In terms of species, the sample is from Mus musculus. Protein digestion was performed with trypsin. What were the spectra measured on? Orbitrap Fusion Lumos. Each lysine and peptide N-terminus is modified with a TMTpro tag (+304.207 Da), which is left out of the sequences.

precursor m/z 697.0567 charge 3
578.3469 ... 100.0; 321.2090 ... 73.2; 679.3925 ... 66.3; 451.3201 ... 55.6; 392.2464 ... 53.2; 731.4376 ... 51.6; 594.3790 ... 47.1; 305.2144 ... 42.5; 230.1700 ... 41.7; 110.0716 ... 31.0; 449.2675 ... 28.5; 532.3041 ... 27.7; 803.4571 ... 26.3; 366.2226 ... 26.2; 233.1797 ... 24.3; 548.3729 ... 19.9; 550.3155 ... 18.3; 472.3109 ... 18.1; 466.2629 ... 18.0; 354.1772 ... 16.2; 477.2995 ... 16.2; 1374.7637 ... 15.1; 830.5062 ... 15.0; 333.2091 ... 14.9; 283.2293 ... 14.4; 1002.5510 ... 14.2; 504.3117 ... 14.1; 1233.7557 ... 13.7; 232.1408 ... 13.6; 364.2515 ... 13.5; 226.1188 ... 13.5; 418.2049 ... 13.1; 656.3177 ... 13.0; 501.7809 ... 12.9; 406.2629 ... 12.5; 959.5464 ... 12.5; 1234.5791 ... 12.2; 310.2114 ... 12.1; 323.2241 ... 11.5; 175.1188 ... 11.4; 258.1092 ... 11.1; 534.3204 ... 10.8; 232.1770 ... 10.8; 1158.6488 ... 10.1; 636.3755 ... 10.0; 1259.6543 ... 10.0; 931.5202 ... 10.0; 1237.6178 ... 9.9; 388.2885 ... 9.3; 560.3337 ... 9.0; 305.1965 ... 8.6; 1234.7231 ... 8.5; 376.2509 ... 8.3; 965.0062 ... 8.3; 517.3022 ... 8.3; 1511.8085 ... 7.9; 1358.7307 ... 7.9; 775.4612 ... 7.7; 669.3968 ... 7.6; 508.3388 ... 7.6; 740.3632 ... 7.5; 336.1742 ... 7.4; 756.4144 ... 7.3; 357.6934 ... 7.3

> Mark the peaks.
mz,ion
451.3201,y1 +K
594.3790,y2 +E[Methyl]
731.4376,y3 +H
366.2226,y3^2
830.5062,y4 +V
959.5464,y5 +E
1158.6488,y7 +AQ
1511.8085,y10 +PQQ
756.4144,y10^2
406.2629,b1 +T
477.2995,b2 +A
578.3469,b3 +T
803.4571,b5 +PQ
931.5202,b6 +Q
1002.5510,b7 +A
1259.6543,b9 +QE
1358.7307,b10 +V
560.3337,b3-H2O
775.4612,a5
354.1772,int PQQ
110.0716,immonium H
305.2144,cleaved tag

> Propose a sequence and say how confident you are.
* TATPQQAQEVHE[Methyl]K (0.90)

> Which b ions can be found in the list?
b1, b2, b3, b5, b6, b7, b9 and b10.

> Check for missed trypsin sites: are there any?
Count: 0.